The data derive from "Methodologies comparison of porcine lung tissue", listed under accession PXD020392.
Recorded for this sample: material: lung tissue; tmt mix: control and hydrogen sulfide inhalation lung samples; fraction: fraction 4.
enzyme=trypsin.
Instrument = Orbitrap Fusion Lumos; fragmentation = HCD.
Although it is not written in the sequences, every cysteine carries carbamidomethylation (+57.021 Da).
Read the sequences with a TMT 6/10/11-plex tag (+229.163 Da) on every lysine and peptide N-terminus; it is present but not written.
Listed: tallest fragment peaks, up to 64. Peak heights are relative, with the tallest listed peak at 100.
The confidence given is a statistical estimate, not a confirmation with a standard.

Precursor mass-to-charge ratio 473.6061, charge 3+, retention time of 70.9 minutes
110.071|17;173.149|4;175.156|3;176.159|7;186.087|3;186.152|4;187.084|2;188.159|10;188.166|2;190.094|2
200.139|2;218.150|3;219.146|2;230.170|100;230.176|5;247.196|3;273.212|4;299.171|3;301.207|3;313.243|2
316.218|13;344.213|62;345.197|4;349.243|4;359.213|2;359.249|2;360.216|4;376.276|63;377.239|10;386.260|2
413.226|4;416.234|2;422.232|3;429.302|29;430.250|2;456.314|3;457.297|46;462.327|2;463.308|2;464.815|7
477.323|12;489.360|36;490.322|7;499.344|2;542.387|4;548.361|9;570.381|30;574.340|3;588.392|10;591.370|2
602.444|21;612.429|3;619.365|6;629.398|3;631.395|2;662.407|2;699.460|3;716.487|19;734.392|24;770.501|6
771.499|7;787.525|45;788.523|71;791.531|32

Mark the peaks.
imm. H = 110.071; tag ion = 230.170; a1+ = 349.243; y1-NH3+ = 359.249; y1+ = 376.276; b1+ = 377.239; a2+ = 462.327; y2+ = 477.323; b2+ = 490.322; y3+ = 548.361; a3+ = 591.370; b3+ = 619.365; b4+ = 734.392

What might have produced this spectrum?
{"FIEDHATK": "99%"}